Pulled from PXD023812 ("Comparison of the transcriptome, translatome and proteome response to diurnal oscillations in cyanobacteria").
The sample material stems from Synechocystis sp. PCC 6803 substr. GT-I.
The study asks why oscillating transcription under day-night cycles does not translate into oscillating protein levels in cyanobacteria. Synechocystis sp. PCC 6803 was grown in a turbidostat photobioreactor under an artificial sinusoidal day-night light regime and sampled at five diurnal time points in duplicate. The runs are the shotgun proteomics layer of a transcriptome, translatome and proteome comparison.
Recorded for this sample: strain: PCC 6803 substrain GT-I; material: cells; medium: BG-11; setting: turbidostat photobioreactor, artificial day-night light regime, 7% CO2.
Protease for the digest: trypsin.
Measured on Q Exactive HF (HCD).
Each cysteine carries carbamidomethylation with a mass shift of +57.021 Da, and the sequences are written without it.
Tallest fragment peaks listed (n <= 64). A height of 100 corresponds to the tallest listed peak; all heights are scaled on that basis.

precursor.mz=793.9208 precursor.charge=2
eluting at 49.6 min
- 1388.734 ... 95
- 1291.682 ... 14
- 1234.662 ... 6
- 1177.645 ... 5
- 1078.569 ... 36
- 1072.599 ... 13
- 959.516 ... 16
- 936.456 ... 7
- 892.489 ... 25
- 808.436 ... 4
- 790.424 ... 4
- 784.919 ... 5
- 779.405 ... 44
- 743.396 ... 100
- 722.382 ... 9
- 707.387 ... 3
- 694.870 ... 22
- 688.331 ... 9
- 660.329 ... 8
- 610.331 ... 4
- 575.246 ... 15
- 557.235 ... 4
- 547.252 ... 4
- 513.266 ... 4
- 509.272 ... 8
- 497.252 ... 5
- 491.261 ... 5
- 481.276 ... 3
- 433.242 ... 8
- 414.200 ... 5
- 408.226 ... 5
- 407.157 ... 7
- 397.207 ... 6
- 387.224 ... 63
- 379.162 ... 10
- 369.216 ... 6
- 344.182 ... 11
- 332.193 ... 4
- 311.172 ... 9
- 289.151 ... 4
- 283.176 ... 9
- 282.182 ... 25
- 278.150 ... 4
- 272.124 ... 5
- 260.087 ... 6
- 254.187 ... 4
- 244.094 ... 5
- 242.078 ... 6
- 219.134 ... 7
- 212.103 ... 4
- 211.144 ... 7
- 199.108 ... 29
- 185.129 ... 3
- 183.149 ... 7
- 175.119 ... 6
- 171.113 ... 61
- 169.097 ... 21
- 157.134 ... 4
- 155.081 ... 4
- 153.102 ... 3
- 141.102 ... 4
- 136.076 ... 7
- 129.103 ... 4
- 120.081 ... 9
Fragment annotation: {"y1 +R": 175.12, "y6": 722.38, "y7 +G": 779.41, "y8 +L": 892.49, "y9 +W": 1078.57, "y10 +V": 1177.65, "y11 +G": 1234.66, "y12 +G": 1291.68, "y13 +P": 1388.73, "y13++": 694.87, "y14++ +P": 743.40, "b2 +TP": 199.11, "b6": 509.27, "b8 +WL": 808.44, "b3-H2O": 278.15, "b6-H2O": 491.26, "b8-H2O": 790.42, "a2": 171.11, "a6": 481.28, "prec-H2O++": 784.92, "int(PG)": 155.08, "int(PGG)": 212.10, "int(PSS)": 272.12, "int(PGGV)": 311.17, "int(PPGGV)": 408.23, "int(PGGVW)": 497.25, "int(PGGVWL)": 610.33, "imm Y": 136.08}
What it could be:
1. TPPGGVWLGPSSIYR | 99%
PTMs: none
Chemical formula: C74H111N19O20
Bond coverage: 10 of 14
Neutral mass: 1585.827 Da